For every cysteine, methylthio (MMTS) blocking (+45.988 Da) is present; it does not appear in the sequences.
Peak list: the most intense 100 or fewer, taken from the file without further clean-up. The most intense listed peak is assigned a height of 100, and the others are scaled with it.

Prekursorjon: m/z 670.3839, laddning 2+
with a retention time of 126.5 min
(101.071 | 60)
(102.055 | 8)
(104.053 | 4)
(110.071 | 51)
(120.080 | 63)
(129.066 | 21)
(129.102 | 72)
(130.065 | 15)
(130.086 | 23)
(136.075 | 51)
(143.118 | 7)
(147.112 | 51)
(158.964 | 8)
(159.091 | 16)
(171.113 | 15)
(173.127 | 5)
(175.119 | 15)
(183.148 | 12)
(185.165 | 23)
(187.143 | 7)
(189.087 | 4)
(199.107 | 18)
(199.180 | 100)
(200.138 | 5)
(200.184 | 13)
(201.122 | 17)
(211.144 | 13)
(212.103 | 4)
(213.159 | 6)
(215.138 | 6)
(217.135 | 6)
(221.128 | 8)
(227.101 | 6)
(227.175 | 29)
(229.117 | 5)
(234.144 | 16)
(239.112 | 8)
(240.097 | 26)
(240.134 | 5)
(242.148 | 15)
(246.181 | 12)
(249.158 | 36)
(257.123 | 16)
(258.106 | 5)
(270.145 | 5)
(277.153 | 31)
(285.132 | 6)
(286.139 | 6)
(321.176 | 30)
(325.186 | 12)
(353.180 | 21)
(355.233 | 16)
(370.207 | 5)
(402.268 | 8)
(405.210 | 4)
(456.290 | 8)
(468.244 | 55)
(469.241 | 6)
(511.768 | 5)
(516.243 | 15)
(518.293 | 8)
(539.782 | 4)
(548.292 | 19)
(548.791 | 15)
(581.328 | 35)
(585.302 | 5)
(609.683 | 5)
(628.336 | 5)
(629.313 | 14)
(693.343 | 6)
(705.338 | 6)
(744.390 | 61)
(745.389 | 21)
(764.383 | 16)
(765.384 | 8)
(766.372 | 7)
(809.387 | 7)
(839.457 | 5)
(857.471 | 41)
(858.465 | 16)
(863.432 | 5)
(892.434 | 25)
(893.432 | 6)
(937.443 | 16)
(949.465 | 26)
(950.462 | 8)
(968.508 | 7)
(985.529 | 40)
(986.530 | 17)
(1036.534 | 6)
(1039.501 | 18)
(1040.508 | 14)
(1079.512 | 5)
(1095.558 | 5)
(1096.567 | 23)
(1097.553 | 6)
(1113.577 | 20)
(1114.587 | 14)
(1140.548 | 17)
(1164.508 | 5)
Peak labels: 147.112 is y1 +K | 234.144 is y2 +S | 321.176 is y3 +S | 468.244 is y4 +F | 581.328 is y5 +I | 744.390 is y6 +Y | 857.471 is y7 +I | 985.529 is y8 +Q | 227.175 is b2 +LI | 355.233 is b3 +Q | 129.102 is y1-H2O | 130.086 is y1-NH3 | 839.457 is y7-H2O | 968.508 is y8-NH3 | 1096.567 is y9-NH3 | 548.292 is y9-H2O++ | 199.180 is a2 | 242.148 is int IQ | 249.158 is int IY-CO | 257.123 is int QQ | 277.153 is int IY | 370.207 is int IQQ | 405.210 is int QIY | 518.293 is int QIYI | 101.071 is imm. Q | 120.080 is imm. F | 136.075 is imm. Y | 200.184 is a2 isotope | 548.791 is y9-H2O++ isotope | 745.389 is y6 isotope | 986.530 is y8 isotope
Proposed peptides:
#1 LIQQIYIFSSK 0.99
Modifications: none; Precursor error: -1.1 ppm; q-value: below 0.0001; Organism: Saccharomyces cerevisiae; Precursor neutral mass: 1338.753 Da; Stretches of unproven order: none

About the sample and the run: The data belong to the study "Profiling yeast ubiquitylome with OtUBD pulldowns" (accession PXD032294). The sample analysed here came from Saccharomyces cerevisiae. Recorded for this sample: material: whole cell lysate, affinity pulldown eluate; medium: YPD; time: mid-exponential phase. Protease for the digest: trypsin. The instrument was Q Exactive.